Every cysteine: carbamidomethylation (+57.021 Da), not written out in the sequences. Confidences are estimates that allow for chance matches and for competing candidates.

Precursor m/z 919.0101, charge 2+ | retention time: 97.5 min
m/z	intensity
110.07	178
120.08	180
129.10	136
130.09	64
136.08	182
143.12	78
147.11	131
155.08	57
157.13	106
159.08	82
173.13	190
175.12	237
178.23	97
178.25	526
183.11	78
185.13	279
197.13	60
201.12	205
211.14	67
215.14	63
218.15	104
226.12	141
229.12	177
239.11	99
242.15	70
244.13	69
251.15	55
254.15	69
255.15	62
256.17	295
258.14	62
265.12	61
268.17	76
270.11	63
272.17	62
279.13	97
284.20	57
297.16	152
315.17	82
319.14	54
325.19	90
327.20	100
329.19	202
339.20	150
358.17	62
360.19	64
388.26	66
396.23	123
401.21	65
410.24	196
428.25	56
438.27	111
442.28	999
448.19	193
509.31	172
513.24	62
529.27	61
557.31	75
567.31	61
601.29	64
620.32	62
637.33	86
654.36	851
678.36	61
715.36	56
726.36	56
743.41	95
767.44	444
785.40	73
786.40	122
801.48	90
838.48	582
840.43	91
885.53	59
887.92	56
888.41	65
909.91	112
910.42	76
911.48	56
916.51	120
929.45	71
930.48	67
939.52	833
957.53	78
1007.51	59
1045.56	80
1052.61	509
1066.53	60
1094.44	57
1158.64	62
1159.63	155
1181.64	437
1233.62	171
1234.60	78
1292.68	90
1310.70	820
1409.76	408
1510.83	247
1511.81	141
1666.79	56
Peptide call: LAAATVEELTALPDIGPR (confidence 0.99)
Formula: C81H137N21O27 | Theoretical neutral mass: 1835.9993 Da | Mass error: +3.5 ppm | Backbone bonds with an ion: 16 of 17 | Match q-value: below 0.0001 | Residues the ladder does not order: L1-A2
Annotation:
ion	m/z
y1	175.12
y2	272.17
y3	329.19
y4	442.28
y5	557.31
y6	654.36
y7	767.44
y8	838.48
y9	939.52
y10	1052.61
y11	1181.64
y12	1310.70
y13	1409.76
y14	1510.83
b2	185.13
b3	256.17
b4	327.20
b5	428.25
b8	785.40
y2-NH3	255.15
y6-NH3	637.33
y12-H2O	1292.68
b5-H2O	410.24
b6-H2O	509.31
a2	157.13
internal-GP	155.08
internal-TV-CO	173.13
internal-TV-H2O	183.11
internal-LT-H2O	197.13
internal-TV	201.12
internal-LP	211.14
internal-LT	215.14
internal-AAT-H2O	226.12
internal-VE	229.12
internal-AAT	244.13
internal-IGP	268.17
internal-AAAT	315.17

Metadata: The origin of the sample is Moorella thermoacetica ATCC 39073. Sample conditions: strain: ATCC 39073. Enzyme: trypsin. The instrument was Orbitrap Fusion Lumos, and the fragmentation method was HCD.